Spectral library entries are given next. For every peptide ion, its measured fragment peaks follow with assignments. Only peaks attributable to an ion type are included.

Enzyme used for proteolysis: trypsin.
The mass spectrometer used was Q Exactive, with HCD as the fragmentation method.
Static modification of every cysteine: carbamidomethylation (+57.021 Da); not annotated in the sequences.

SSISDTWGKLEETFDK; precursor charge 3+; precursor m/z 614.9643
186.124 14 internal-GK
201.124 9 internal-SI
203.066 16 internal-SD
217.081 9 internal-DT
231.095 8 internal-ET
262.141 66 y2
270.145 28 b3-H2O
286.103 14 internal-SDT-H2O
304.114 17 internal-SDT
409.207 32 y3
510.257 37 y4
626.812 15 y10^2+
639.298 37 y5
677.333 31 y11^2+
734.849 15 y12^2+
768.343 39 y6
769.359 11 y13-H2O^2+
769.860 14 y13-NH3^2+
778.363 13 y13^2+
826.397 14 y14-NH3^2+
863.412 11 y7-H2O
881.410 66 y7
1066.541 100 y9
1252.619 12 y10
Confidence: 99%

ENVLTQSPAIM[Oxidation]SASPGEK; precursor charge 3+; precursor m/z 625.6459
185.092 11 internal-SP
187.144 5 internal-LT-CO
215.140 4 internal-LT
216.098 10 a2
226.082 27 b2-H2O
230.114 16 internal-TQ
235.075 5 internal-M[Oxidation]S
244.093 57 b2
256.129 15 internal-SPA
276.155 5 y2
282.182 4 internal-PAI
284.124 26 internal-PGE
325.151 25 b3-H2O
333.177 9 y3
343.162 36 b3
371.158 5 internal-SPGE
412.221 12 y4-H2O
429.213 8 internal-PAIM[Oxidation]
430.230 100 y4
456.243 4 b4
499.249 5 y5-H2O
517.260 32 y5
539.277 14 b5-H2O
552.269 15 y11^2+
557.295 5 b5
588.296 17 y6
657.315 5 y7-H2O
675.329 56 y7
754.371 10 b7-H2O
758.367 41 y15-NH3^2+
772.375 9 b7
822.364 37 y8
871.452 13 y9-CH4SO
935.444 9 y9
942.492 4 y10-CH4SO
1006.501 4 y10
1039.538 12 y11-CH4SO
1103.541 11 y11
Confidence: 99%

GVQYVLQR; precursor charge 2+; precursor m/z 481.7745
185.165 3 internal-VL-CO
213.162 2 internal-VL
228.133 2 internal-VQ
235.144 11 internal-YV-CO
242.151 15 internal-LQ
257.163 2 a3
263.140 10 internal-YV
264.135 16 internal-QY-CO
285.156 17 b3
286.151 28 y2-NH3
292.129 10 internal-QY
303.178 30 y2
341.218 2 internal-VLQ
391.197 10 internal-VQY
399.236 16 y3-NH3
416.262 69 y3
498.305 7 y4-NH3
515.330 77 y4
678.393 100 y5
789.428 26 y6-NH3
806.452 58 y6
Confidence: 99%